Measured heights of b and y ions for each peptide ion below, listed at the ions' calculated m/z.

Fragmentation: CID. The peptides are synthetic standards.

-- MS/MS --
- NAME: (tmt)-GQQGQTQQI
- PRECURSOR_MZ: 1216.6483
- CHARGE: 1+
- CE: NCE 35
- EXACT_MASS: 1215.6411
mz	height (%)	Annotation
415.25	7	b2
543.31	22	b3
600.33	13	b4
617.33	9	y5
728.39	40	b5
802.41	3	y7
829.44	29	b6
930.46	1	y8
957.50	69	b7
1085.55	100	b8

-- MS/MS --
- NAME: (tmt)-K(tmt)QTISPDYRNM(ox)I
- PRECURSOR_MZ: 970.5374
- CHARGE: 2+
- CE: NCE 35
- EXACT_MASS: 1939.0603
mz	height (%)	Annotation
587.43	8	b1
712.34	65	y5
715.49	4	b2
774.45	8	b9(2+)
831.47	4	b10(2+)
904.99	4	b11(2+)
924.42	4	y7
929.62	23	b4
1011.46	4	y8
1016.65	8	b5
1228.73	100	b7

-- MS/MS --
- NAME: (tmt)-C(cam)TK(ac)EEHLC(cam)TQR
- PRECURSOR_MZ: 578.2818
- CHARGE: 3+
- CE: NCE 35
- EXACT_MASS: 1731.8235
mz	height (%)	Annotation
175.12	5	y1
303.18	3	y2
331.18	2	b3(2+)
390.20	4	b1
395.70	5	b4(2+)
404.23	12	y3
407.70	32	y6(2+)
460.22	2	b5(2+)
472.22	19	y7(2+)
491.25	5	b2
528.75	96	b6(2+)
536.75	4	y8(2+)
564.26	100	y4
585.29	11	b7(2+)
621.80	3	y9(2+)
661.35	18	b3
665.31	13	b8(2+)
672.32	5	y10(2+)
677.34	57	y5
715.83	3	b9(2+)
779.86	20	b10(2+)
790.40	55	b4
814.40	15	y6
919.44	29	b5
943.44	4	y7
1056.50	2	b6
1072.48	2	y8

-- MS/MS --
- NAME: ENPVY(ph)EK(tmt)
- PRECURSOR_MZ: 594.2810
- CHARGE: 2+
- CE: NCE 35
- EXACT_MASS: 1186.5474
mz	height (%)	Annotation
244.09	1	b2
376.28	24	y1
424.21	2	y4(2+)
440.21	10	b4
472.74	100	y5(2+)
505.32	41	y2
529.76	7	y6(2+)
683.24	4	b5
748.35	26	y3
812.29	3	b6
847.42	4	y4
944.47	9	y5

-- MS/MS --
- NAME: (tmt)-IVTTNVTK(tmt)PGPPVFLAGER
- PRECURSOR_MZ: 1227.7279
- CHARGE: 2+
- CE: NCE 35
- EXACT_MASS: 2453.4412
mz	height (%)	Annotation
442.32	5	b2
543.37	4	b3
545.30	1	y5
644.42	2	b4
692.37	3	y6
748.94	1	y12(2+)
758.46	10	b5
799.47	2	y13(2+)
849.00	2	y14(2+)
857.53	11	b6
882.05	1	b13(2+)
888.49	2	y8
906.02	3	y15(2+)
955.58	3	b14(2+)
956.55	3	y16(2+)
958.58	8	b7
985.55	10	y9
1007.07	5	y17(2+)
1012.12	3	b15(2+)
1042.57	7	y10
1047.64	3	b16(2+)
1056.60	9	y18(2+)
1139.62	100	y11
1140.67	44	b18(2+)
1315.83	36	b8
1469.91	4	b10
1496.88	8	y12
1597.93	15	y13
1696.99	3	y14
1763.08	2	b13
1811.04	4	y15
1912.09	3	y16